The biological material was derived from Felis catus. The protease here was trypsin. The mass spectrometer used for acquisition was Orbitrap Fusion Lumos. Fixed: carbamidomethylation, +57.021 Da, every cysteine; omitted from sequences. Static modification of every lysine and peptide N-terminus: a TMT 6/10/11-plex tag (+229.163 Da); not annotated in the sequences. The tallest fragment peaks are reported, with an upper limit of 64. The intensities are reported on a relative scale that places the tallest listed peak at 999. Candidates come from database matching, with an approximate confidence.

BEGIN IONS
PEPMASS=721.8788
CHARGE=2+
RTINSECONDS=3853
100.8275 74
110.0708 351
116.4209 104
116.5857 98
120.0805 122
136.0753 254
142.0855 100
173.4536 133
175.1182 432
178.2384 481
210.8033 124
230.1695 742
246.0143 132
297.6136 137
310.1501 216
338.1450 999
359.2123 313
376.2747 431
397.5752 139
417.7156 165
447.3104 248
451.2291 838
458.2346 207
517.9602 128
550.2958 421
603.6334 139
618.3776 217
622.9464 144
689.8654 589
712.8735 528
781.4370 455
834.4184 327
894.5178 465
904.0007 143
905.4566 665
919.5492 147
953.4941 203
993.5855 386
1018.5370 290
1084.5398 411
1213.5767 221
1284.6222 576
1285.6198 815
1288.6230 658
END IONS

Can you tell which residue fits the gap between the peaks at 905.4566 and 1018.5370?
For a gap of 113.0804, the match is leucine or isoleucine (L/I), with residue mass 113.0841.

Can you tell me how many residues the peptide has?
Its length is 11 residues.

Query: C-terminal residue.
Residue: arginine (R).

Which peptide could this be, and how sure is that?
EMGSSIALYSR
Confidence in the match: 0.99

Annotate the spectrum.
y1 175.1182; y9 953.4941; y10 1084.5398; b1 359.2123; b6 834.4184; b7 905.4566; b8 1018.5370; parent-H2O++ 712.8735; imm(Y) 136.0753; whole tag 230.1695